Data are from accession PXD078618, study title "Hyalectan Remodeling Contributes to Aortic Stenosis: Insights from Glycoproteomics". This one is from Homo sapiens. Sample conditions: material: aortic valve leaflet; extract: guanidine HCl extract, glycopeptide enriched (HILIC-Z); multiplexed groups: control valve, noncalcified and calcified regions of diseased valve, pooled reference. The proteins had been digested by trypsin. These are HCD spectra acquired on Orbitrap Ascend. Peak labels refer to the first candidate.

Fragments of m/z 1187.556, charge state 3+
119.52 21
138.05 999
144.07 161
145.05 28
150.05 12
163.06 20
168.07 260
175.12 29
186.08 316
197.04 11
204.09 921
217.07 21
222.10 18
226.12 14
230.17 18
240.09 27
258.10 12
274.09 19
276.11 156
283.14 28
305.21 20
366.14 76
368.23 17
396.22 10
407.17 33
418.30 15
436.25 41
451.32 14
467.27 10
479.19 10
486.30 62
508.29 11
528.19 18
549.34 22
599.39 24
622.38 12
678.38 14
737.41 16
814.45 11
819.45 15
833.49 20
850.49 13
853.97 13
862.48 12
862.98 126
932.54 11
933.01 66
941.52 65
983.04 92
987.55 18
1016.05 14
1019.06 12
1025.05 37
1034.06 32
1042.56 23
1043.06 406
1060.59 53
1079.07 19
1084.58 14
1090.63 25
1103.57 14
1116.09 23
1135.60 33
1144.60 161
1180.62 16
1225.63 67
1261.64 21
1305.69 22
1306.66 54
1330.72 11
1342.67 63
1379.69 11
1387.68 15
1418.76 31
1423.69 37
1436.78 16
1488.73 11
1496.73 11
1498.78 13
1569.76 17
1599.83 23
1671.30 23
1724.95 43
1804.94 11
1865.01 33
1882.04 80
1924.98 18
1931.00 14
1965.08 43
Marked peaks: 175.12: y1 +R | 486.30: y4 +PTL | 599.39: y5 +L | 833.49: y7 +SF | 1090.63: y10 +GSL | 436.25: b1 +(+304.21)-M | 549.34: b2 +I | 678.38: b3 +E | 138.05: oxonium HexNAc fragment | 144.07: oxonium HexNAc fragment | 168.07: oxonium HexNAc-2H2O | 186.08: oxonium HexNAc-H2O | 204.09: oxonium HexNAc | 274.09: oxonium NeuAc-H2O | 366.14: oxonium HexHexNAc | 528.19: oxonium Hex2HexNAc | 941.52: Y0^2 | 1043.06: Y1^2 | 1116.09: Y1+Fuc^2 | 1144.60: Y2^2 | 1225.63: Y3^2 | 1306.66: Y4^2 | 1387.68: Y5^2 | 1882.04: Y0 | 305.21: intact tag
Plausible peptides: {"(+304.21)-MIENGSLSFLPTLR with an N-glycan of about 1679 Da, composition not settled": "90%"}
Neutral mass: 3559.646 Da